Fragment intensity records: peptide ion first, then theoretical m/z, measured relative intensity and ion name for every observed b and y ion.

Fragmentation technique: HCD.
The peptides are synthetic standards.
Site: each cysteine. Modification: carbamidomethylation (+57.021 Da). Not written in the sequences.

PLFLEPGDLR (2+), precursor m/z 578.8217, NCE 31
- 175.119;6.00 y(1)
- 211.144;87.99 b(2)
- 288.203;68.99 y(2)
- 358.213;54.98 b(3)
- 400.219;1.00 y(7)^2
- 403.230;2.00 y(3)
- 460.251;2.00 y(4)
- 471.297;15.00 b(4)
- 473.753;2.00 y(8)^2
- 530.295;2.00 y(9)^2
- 557.304;100.00 y(5)
- 600.339;28.00 b(5)
- 686.347;43.99 y(6)
- 799.431;43.99 y(7)
- 869.440;7.00 b(8)
- 946.499;81.01 y(8)
- 1059.583;13.00 y(9)

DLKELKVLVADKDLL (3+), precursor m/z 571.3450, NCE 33
- 132.102;61.72 y(1)
- 229.118;43.21 b(2)
- 245.186;23.46 y(2)
- 357.213;27.15 b(3)
- 364.221;9.88 b(6)^2
- 387.224;4.94 y(7)^2
- 413.755;49.39 b(7)^2
- 443.766;3.70 y(8)^2
- 470.297;50.63 b(8)^2
- 486.256;49.39 b(4)
- 488.308;22.22 y(4)
- 519.832;4.94 b(9)^2
- 557.348;9.88 y(10)^2
- 599.340;58.01 b(5)
- 603.335;34.57 y(5)
- 612.864;12.35 b(11)^2
- 613.890;4.94 y(11)^2
- 674.372;100.00 y(6)
- 676.911;28.39 b(12)^2
- 678.411;16.05 y(12)^2
- 727.435;39.50 b(6)
- 734.424;40.75 b(13)^2
- 742.458;34.57 y(13)^2
- 773.440;69.14 y(7)
- 790.967;9.88 b(14)^2
- 826.503;30.86 b(7)
- 886.524;29.64 y(8)
- 939.587;8.64 b(8)
- 985.593;6.17 y(9)
- 1038.656;3.70 b(9)
- 1109.693;2.47 b(10)
- 1224.720;2.47 b(11)

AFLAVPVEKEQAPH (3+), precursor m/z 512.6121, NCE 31
- 156.077;14.00 y(1)
- 219.113;21.00 b(2)
- 253.130;12.00 y(2)
- 324.167;2.00 y(3)
- 332.197;10.00 b(3)
- 403.234;3.00 b(4)
- 419.706;1.00 y(7)^2
- 452.225;1.00 y(4)
- 469.241;3.00 y(8)^2
- 517.767;100.00 y(9)^2
- 567.301;14.00 y(10)^2
- 581.268;3.00 y(5)
- 602.820;8.00 y(11)^2
- 659.362;12.00 y(12)^2
- 709.363;4.00 y(6)
- 838.405;7.00 y(7)
- 937.474;3.00 y(8)
- 1034.526;14.00 y(9)

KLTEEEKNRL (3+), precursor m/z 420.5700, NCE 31
- 132.102;1.00 y(1)
- 242.186;3.00 b(2)
- 265.674;7.00 y(4)^2
- 288.203;2.00 y(2)
- 330.195;14.00 y(5)^2
- 394.717;9.00 y(6)^2
- 402.246;35.01 y(3)
- 459.238;18.99 y(7)^2
- 472.277;4.00 b(4)
- 509.762;100.00 y(8)^2
- 530.341;22.00 y(4)
- 566.304;93.99 y(9)^2
- 601.319;4.00 b(5)
- 730.362;5.00 b(6)
- 788.426;21.00 y(6)
- 917.469;17.00 y(7)
- 1018.516;5.00 y(8)

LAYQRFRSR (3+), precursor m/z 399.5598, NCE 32
- 175.119;18.60 y(1)
- 185.128;11.63 b(2)
- 262.151;6.98 y(2)
- 283.164;4.65 y(4)^2
- 425.244;6.98 y(6)^2
- 506.775;44.19 y(7)^2
- 511.780;4.65 b(8)^2
- 542.294;100.00 y(8)^2
- 565.320;2.33 y(4)

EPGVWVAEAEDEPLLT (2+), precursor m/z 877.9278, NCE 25
- 120.066;1.00 y(1)
- 227.103;2.00 b(2)
- 233.150;29.00 y(2)
- 383.193;5.00 b(4)
- 443.286;46.00 y(4)
- 569.272;6.00 b(5)
- 572.329;2.00 y(5)
- 668.340;18.01 b(6)
- 739.377;13.00 b(7)
- 868.420;16.00 b(8)
- 887.436;2.00 y(8)
- 939.457;13.00 b(9)
- 1068.500;18.99 b(10)
- 1087.515;3.00 y(10)
- 1183.527;13.00 b(11)
- 1312.569;100.00 b(12)
- 1372.663;2.00 y(12)
- 1522.706;27.00 b(14)

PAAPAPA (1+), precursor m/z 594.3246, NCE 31
- 169.097;39.99 b(2)
- 187.108;50.98 y(2)
- 240.134;100.00 b(3)
- 258.145;22.00 y(3)
- 337.187;54.98 b(4)
- 355.198;14.00 y(4)
- 408.224;85.01 b(5)
- 426.235;42.99 y(5)

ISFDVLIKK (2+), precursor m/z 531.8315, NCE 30
- 147.113;12.00 y(1)
- 201.123;41.99 b(2)
- 275.208;18.01 y(2)
- 388.292;11.00 y(3)
- 431.773;25.00 y(7)^2
- 463.219;6.00 b(4)
- 475.289;37.99 y(8)^2
- 501.376;14.00 y(4)
- 562.287;14.00 b(5)
- 600.444;18.99 y(5)
- 675.371;9.00 b(6)
- 715.471;32.01 y(6)
- 862.540;75.00 y(7)
- 949.572;100.00 y(8)

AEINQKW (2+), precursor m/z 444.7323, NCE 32
- 201.087;100.00 b(2)
- 205.097;15.71 y(1)
- 288.150;2.86 y(4)^2
- 314.171;1.43 b(3)
- 333.192;60.01 y(2)
- 344.692;2.86 y(5)^2
- 409.214;5.71 y(6)^2
- 428.214;5.71 b(4)
- 461.251;10.00 y(3)
- 575.294;54.30 y(4)
- 688.378;39.99 y(5)
- 817.420;7.14 y(6)

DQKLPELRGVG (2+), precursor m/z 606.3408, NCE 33
- 244.093;21.00 b(2)
- 364.208;5.00 y(7)^2
- 372.188;9.00 b(3)
- 388.230;1.00 y(4)
- 484.798;5.00 y(9)^2
- 485.272;27.00 b(4)
- 501.314;12.00 y(5)
- 548.827;3.00 y(10)^2
- 630.357;3.00 y(6)
- 711.367;1.00 b(6)
- 727.410;100.00 y(7)
- 840.494;26.00 y(8)
- 968.589;8.00 y(9)